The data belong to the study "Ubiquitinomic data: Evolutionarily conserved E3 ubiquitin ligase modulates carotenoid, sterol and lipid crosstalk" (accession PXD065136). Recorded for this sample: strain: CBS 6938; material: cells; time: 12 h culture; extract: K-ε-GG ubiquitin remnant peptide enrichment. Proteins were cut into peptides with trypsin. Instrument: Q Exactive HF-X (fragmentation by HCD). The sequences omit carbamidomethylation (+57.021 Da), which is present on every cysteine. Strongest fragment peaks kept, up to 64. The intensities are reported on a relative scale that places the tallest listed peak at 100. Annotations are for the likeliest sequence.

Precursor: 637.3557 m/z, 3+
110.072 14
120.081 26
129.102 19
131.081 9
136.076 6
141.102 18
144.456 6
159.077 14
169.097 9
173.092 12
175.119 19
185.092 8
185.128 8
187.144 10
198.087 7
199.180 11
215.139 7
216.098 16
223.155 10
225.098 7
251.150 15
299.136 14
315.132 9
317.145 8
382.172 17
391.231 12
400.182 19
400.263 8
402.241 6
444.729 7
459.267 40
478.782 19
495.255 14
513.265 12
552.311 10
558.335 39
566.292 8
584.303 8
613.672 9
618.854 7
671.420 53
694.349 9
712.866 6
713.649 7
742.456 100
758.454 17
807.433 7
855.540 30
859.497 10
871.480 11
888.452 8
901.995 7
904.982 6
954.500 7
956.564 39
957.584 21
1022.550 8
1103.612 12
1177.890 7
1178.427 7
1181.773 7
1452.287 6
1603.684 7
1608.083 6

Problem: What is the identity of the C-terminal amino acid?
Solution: Arginine, i.e. R.

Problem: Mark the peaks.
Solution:
  175.119 y1
  400.263 y3
  671.420 y6
  758.454 y7
  859.497 y8
  478.782 y9++
  1103.612 y10
  552.311 y10++
  871.480 y16++
  613.672 y17+++
  169.097 b2
  694.349 b7
  807.433 b8
  954.500 b9
  141.102 a2
  110.072 Imm-H
  120.081 Imm-F

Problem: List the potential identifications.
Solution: APSTLSHIFPTSGTLKPR - 0.99
Probable second peptide in the scan: TGGTTIALVGQVR/2 at m/z 636.87, with b2 159.077, b3 216.098, b4 317.145, y3 402.241, y4 459.267, y5 558.335, y7 742.456, y8 855.540